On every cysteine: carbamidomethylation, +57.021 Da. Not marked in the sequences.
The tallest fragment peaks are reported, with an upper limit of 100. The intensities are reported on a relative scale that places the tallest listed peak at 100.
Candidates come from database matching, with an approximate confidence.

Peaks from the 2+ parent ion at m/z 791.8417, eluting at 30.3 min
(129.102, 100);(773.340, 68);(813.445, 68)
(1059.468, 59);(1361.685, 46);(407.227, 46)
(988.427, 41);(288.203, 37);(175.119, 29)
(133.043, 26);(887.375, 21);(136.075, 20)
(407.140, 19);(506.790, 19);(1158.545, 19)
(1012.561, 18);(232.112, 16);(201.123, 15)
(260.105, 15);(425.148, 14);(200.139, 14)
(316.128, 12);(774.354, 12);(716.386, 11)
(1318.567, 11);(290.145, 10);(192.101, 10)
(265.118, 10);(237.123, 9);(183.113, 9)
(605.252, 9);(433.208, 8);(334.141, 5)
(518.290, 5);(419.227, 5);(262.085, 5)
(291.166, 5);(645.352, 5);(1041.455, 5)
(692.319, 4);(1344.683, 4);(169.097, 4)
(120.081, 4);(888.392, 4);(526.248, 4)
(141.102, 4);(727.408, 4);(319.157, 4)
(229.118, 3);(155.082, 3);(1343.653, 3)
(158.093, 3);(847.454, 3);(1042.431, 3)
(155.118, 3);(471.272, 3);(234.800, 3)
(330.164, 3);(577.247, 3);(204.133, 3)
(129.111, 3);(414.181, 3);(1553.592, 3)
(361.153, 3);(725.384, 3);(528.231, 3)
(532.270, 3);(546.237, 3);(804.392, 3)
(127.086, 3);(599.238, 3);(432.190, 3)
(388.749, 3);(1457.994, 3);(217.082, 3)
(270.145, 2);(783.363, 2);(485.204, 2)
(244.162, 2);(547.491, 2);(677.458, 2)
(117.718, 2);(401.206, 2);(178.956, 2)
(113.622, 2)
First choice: YTCVATNPAGEEDR - 99%
Modified residues: only the fixed ones; Theoretical neutral mass: 1581.6729 Da; Matched intensity: 38%; Bonds covered: 9 of 13
Marked peaks: y1 at 175.119, y2 at 290.145, y5 at 605.252, y7 at 773.340, y8 at 887.375, y9 at 988.427, y10 at 1059.468, y11 at 1158.545, y12 at 1318.567, b2 at 265.118, b3 at 425.148, y1-NH3 at 158.093, y10-H2O at 1041.455, b3-H2O at 407.140, b5-H2O at 577.247, a2 at 237.123, TCV internal at 361.153, TCVA internal at 432.190, immonium C(cam) at 133.043, immonium Y at 136.075

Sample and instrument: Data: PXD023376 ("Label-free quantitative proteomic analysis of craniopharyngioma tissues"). Species of origin: Homo sapiens. Protease used: trypsin. The peptide ions were fragmented by HCD; the mass spectrometer was Q Exactive Plus.